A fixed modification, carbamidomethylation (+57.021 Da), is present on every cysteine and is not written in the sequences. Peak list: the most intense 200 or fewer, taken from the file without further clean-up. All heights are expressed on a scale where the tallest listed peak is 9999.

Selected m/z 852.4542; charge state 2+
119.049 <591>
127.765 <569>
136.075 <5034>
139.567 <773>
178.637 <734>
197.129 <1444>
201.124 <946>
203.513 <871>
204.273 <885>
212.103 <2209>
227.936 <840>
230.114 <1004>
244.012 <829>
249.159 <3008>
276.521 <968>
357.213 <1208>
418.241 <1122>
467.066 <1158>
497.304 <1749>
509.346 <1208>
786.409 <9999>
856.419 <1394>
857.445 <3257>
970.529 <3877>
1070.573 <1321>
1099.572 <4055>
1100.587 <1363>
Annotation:
136.075,imm. Y
201.124,int TV
212.103,int QT-18
230.114,int QT
249.159,a2
418.241,y4
786.409,y8
857.445,y9
970.529,y10
1099.572,y11
Potential peptides:
1. YLQTVELAPAAETAAR (90%)
Modifications: none
Chemical formula: C75H122N20O25
Theoretical neutral mass: 1702.8890 Da
Precursor mass error: +2.8 ppm
Backbone bonds with an ion: 5 of 15
Order not shown by the fragments: Y1-V5, P9-E12, T13-R16

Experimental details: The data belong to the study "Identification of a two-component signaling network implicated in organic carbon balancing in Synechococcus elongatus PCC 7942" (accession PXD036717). Origin (species): Synechococcus elongatus PCC 7942 = FACHB-805. Sample details: strain: PCC 7942; material: cells; genotype: sucrose export strain (CscB-SPS); extract: streptavidin-enriched biotinylated proteins; comparison: CikB-APEX2 bait versus parent strain without fusion. Enzyme: trypsin. Instrument | Q Exactive. Charge deconvolution was applied to those fragments whose charge was readable.